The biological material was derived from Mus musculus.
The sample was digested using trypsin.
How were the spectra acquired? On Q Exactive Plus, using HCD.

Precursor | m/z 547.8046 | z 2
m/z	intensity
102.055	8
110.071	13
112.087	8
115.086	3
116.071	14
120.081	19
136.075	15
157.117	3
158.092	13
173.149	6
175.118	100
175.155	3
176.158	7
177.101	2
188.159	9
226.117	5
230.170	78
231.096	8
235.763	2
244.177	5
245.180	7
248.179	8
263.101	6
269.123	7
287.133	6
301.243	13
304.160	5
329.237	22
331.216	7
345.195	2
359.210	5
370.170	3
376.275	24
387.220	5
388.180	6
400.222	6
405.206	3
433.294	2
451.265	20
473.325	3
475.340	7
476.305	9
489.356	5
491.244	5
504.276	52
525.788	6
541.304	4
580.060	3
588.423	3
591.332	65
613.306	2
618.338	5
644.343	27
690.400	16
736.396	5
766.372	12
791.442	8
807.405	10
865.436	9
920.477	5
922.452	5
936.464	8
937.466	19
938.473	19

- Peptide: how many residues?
  7 residues in total.

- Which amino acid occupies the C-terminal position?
  Arginine (R)

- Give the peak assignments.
  102.055 [immonium E]; 112.087 [immonium R-NH3]; 120.081 [immonium F]; 158.092 [y1-NH3]; 175.118 [y1]; 230.170 [whole tag]; 231.096 [internal-TE]; 263.101 [internal-FD]; 287.133 [y2-NH3]; 301.243 [a1]; 304.160 [y2]; 329.237 [b1]; 388.180 [y3-NH3]; 405.206 [y3]; 476.305 [b2]; 504.276 [y4]; 591.332 [b3]; 690.400 [b4]; 766.372 [y6]; 791.442 [b5]

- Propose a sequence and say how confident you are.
  [+229.1629]-VFDVTER
Assignment confidence: 0.99

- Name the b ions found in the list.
  b1, b2, b3, b4 and b5.

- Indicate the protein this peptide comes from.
  NAD-dependent protein deacetylase sirtuin-7 (Sirt7, Q8BKJ9), residues 208 to 214.

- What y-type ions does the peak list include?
  y1, y2, y3, y4 and y6.

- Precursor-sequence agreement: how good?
  The deviation from the calculated m/z of 547.8058 is -2.2 ppm.